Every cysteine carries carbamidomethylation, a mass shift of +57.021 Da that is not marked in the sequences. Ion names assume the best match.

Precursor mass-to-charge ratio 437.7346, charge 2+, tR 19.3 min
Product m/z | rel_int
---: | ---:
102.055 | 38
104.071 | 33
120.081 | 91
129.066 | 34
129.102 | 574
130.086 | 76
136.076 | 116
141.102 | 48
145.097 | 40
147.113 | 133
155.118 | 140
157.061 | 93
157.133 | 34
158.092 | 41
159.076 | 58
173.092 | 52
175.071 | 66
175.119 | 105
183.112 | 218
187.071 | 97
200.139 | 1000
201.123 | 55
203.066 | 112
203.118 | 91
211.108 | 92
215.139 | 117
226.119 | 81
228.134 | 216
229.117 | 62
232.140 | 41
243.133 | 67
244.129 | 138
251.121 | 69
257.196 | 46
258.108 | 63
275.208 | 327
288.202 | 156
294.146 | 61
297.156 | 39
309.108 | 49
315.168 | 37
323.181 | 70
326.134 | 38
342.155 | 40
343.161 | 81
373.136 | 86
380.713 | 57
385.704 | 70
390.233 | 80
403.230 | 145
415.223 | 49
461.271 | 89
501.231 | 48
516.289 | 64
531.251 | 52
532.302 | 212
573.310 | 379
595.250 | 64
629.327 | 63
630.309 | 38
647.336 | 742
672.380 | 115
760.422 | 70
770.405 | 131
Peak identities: y1-H2O 129.102 | y1-NH3 130.086 | y1 147.113 | int(DA-CO) 159.076 | int(DA) 187.071 | a2 200.139 | int(LD-CO) 201.123 | b2-NH3 211.108 | b2 228.134 | int(LD) 229.117 | int(DK) 244.129 | y2-H2O 257.196 | int(DAA) 258.108 | y2 275.208 | a3 315.168 | b3-NH3 326.134 | b3 343.161 | int(DAAD) 373.136 | y7^2 380.713 | y3 390.233 | y4 461.271 | y6-H2O 629.327 | y6-NH3 630.309 | y6 647.336 | y7 760.422
Call: NLDAADKK - firm
Mass error: -1.1 ppm | Matched intensity: 55% | Source protein: Uncharacterized protein (AXG93_3506s1130, A0A176VKF2) | Taxon: Marchantia polymorpha | Neutral mass: 873.455 Da | Order not fixed by the main ion series: none

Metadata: The sample originates from Marchantia polymorpha. The sample: run type: fraction series; material: thallus with rhizoids; pooled conditions: Tak-1, Tak-2, Mpfer-1, Mpmri-1; extract: strong cation exchange fractionation; fraction: SCX fraction 6. The proteins were cleaved with trypsin. Peptides were fragmented with HCD and the spectra were recorded on Q Exactive Plus.